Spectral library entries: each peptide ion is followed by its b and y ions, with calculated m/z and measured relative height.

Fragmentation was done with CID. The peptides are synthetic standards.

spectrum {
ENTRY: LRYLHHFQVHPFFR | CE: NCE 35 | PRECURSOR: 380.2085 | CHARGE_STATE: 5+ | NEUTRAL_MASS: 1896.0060
m/z;I [%];annotation
175.12;1;y1
217.13;6;b3^2
228.47;1;b5^3
235.13;1;y5^3
235.13;1;y3^2
268.15;1;y6^3
270.19;3;b2
273.67;1;b4^2
274.16;2;b6^3
283.66;100;y4^2
322.19;15;y2
323.18;10;b7^3
342.20;1;b5^2
352.19;3;y5^2
359.86;14;y8^3
365.87;7;b8^3
398.89;1;b9^3
401.72;4;y6^2
405.55;5;y9^3
410.73;7;b6^2
433.26;4;b3
444.58;1;b10^3
465.75;1;y7^2
469.26;18;y3
484.27;22;b7^2
488.93;2;y11^3
525.95;1;b12^3
539.29;3;y8^2
543.28;3;y12^3
546.34;1;b4
548.30;16;b8^2
566.31;6;y4
595.31;1;y13^3
597.83;47;b9^2
607.81;1;y9^2
666.36;1;b10^2
676.34;1;y10^2
683.40;5;b5
703.37;1;y5
714.89;1;b11^2
788.42;1;b12^2
802.44;1;y6
814.42;1;y12^2
820.46;1;b6
930.49;1;y7
967.53;1;b7
1095.58;1;b8
}

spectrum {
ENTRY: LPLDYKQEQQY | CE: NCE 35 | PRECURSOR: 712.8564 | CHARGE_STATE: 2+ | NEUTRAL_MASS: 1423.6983
m/z;I [%];annotation
211.14;5;b2
310.14;11;y2
324.23;9;b3
412.20;1;y6^2
429.74;1;b7^2
438.20;3;y3
439.26;30;b4
493.73;2;y7^2
494.26;3;b8^2
551.25;1;y8^2
558.29;7;b9^2
567.24;21;y4
602.32;24;b5
607.79;21;y9^2
622.32;70;b10^2
656.31;100;y10^2
695.30;36;y5
730.41;12;b6
823.39;24;y6
858.47;8;b7
986.46;36;y7
987.51;35;b8
1101.48;27;y8
1115.57;45;b9
1214.57;21;y9
1243.63;3;b10
1311.62;3;y10
}

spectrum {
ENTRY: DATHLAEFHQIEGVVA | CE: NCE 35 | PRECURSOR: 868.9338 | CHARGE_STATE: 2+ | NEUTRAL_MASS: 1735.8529
m/z;I [%];annotation
288.12;1;b3
288.19;1;y3
345.21;1;y4
425.18;1;b4
443.21;1;b8^2
474.26;1;y5
500.27;1;y9^2
511.74;1;b9^2
538.26;3;b5
575.77;3;b10^2
587.34;1;y6
600.31;1;y11^2
609.30;2;b6
632.31;5;b11^2
696.83;14;b12^2
715.40;1;y7
725.34;51;b13^2
725.38;51;y13^2
738.34;4;b7
774.88;100;b14^2
811.42;2;y15^2
824.41;61;b15^2
852.46;2;y8
885.41;2;b8
999.53;2;y9
1022.47;3;b9
1128.57;1;y10
1150.53;3;b10
1199.61;2;y11
1263.61;5;b11
1312.69;1;y12
1392.65;2;b12
1449.68;1;b13
1449.75;1;y13
1548.74;1;b14
1550.80;1;y14
1621.83;1;y15
1647.81;1;b15
}

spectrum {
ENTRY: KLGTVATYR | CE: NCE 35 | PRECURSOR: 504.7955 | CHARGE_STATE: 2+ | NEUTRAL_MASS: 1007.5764
m/z;I [%];annotation
175.12;2;y1
242.19;7;b2
285.68;1;b6^2
299.21;2;b3
305.17;1;y5^2
336.21;1;b7^2
338.18;3;y2
355.70;1;y6^2
384.21;1;y7^2
400.26;2;b4
439.23;6;y3
499.32;1;b5
510.27;17;y4
570.36;2;b6
609.34;18;y5
671.41;2;b7
710.38;8;y6
767.40;100;y7
834.47;3;b8
880.49;73;y8
}

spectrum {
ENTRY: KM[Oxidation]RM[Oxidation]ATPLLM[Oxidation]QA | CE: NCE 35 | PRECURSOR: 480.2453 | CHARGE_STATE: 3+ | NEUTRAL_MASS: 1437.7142
m/z;I [%];annotation
216.62;1;b3^2
218.11;11;y2
276.14;4;b2
290.14;1;b4^2
365.15;6;y3
376.18;3;b6^2
432.24;1;b3
481.25;1;b8^2
537.79;57;b9^2
579.27;7;b4
582.30;1;y10^2
591.32;1;y5
611.31;100;b10^2
650.31;1;b5
655.82;1;y11^2
675.34;49;b11^2
688.37;1;y6
751.36;1;b6
860.45;1;y8
961.50;1;b8
1074.58;1;b9
}

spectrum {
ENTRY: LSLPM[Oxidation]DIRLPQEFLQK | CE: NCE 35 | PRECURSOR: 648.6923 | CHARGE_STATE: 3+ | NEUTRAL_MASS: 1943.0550
m/z;I [%];annotation
201.12;1;b2
268.17;1;y4^2
275.17;1;y2
314.21;1;b3
388.26;2;y3
411.26;1;b4
445.24;3;y7^2
471.76;1;b8^2
501.78;1;y8^2
535.32;2;y4
558.30;6;b5
579.84;3;y9^2
636.38;18;y10^2
640.86;2;b11^2
664.37;1;y5
673.32;5;b6
693.89;2;y11^2
767.41;1;y12^2
786.41;1;b7
792.43;1;y6
815.93;100;y13^2
835.45;1;b14^2
872.48;16;y14^2
889.48;2;y7
899.48;1;b15^2
915.99;12;y15^2
942.51;1;b8
1055.59;1;b9
1386.77;1;y11
}

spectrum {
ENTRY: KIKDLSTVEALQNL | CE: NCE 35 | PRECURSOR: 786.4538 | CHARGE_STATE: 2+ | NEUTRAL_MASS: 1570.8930
m/z;I [%];annotation
242.19;5;b2
246.14;3;y2
370.28;6;b3
374.20;8;y3
443.27;3;b8^2
485.31;6;b4
487.29;7;y4
543.31;6;b10^2
558.32;10;y5
598.39;20;b5
599.86;19;b11^2
663.89;19;b12^2
665.86;6;y12^2
685.42;25;b6
687.37;18;y6
720.91;100;b13^2
722.41;19;y13^2
885.54;33;b8
887.48;3;y8
974.52;12;y9
1014.58;29;b9
1085.62;22;b10
1087.60;8;y10
1198.70;40;b11
1202.63;2;y11
1326.76;21;b12
1330.72;17;y12
1440.81;1;b13
1443.81;8;y13
}

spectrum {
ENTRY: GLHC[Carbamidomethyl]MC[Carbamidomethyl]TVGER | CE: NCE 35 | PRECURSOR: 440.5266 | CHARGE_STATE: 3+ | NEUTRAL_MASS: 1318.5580
m/z;I [%];annotation
171.11;4;b2
175.12;7;y1
181.10;2;y3^2
230.63;8;y4^2
234.60;1;b4^2
281.15;4;y5^2
300.13;4;b5^2
304.16;4;y2
308.17;6;b3
361.17;100;y6^2
361.18;100;y3
380.14;23;b6^2
426.69;18;y7^2
430.66;11;b7^2
460.25;33;y4
468.20;1;b4
480.20;32;b8^2
506.70;3;y8^2
508.71;3;b9^2
561.30;29;y5
573.23;4;b10^2
575.23;4;y9^2
599.24;4;b5
721.33;3;y6
759.27;4;b6
852.37;1;y7
860.32;5;b7
1016.41;1;b9
}

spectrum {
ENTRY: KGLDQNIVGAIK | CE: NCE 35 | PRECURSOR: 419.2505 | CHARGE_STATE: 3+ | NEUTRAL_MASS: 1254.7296
m/z;I [%];annotation
147.11;1;y1
166.12;1;y3^2
186.12;1;b2
194.63;1;y4^2
244.17;8;y5^2
260.20;2;y2
271.65;2;b5^2
299.21;1;b3
300.71;2;y6^2
328.67;9;b6^2
331.23;1;y3
357.73;2;y7^2
385.21;76;b7^2
388.26;40;y4
414.23;1;b4
421.76;1;y8^2
434.75;19;b8^2
463.26;1;b9^2
479.27;1;y9^2
487.32;100;y5
498.78;1;b10^2
535.81;1;y10^2
542.29;3;b5
555.32;2;b11^2
564.32;1;y11^2
600.41;5;y6
656.34;30;b6
714.45;2;y7
769.42;11;b7
842.51;1;y8
868.49;1;b8
925.51;1;b9
957.54;1;y9
996.55;1;b10
1070.62;1;y10
}